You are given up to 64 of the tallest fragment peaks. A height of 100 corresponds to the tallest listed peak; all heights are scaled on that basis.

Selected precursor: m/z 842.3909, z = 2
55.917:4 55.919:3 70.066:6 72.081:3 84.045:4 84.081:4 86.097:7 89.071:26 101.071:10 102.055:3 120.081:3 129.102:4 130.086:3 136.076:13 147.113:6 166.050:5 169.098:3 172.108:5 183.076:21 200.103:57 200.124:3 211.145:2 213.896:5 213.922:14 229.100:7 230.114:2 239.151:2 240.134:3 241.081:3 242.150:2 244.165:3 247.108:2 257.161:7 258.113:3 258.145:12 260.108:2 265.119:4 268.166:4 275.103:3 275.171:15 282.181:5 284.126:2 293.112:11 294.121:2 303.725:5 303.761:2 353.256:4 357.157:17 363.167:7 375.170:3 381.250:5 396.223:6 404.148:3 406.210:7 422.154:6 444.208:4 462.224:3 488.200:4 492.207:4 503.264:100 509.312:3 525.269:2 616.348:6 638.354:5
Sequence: AQYEETQSMIPMQK
Confidence in the match: 0.99
Mods: none
Formula: C71H114N18O25S2
Share of listed intensity explained: 72%
Bonds covered: 8 of 13
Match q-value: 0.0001
Neutral mass: 1682.767 Da
Stretches of unproven order: A1-Q2, E5-M9
Assigned peaks:
70.066 imm. P
84.045 imm. E-H2O
84.081 imm. K-NH3
86.097 imm. L/I
101.071 imm. Q
102.055 imm. E
129.102 y1-H2O
130.086 y1-NH3
136.076 imm. Y
147.113 y1
172.108 a2
183.076 b2-NH3
200.103 b2
211.145 int. IP
229.100 int. PM
230.114 int. TQ
257.161 y2-H2O
258.145 y2-NH3
260.108 int. MQ
265.119 int. YE-CO
275.103 int. YE-H2O
275.171 y2
293.112 int. YE
357.157 int. PMQ
363.167 b3
404.148 int. YEE-H2O
406.210 y3
422.154 int. YEE
488.200 int. EETQ
492.207 b4
503.264 y4
616.348 y5

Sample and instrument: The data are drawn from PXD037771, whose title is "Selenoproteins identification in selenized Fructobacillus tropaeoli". Sample: Fructobacillus tropaeoli. Sample details: strain: CRL 2034; material: cell-free extract; medium: MRSf; time: 24 h growth; extract: size-exclusion chromatography selenium peak fraction, trypsin digest. Enzyme used for proteolysis: trypsin. These are HCD spectra acquired on Q Exactive HF.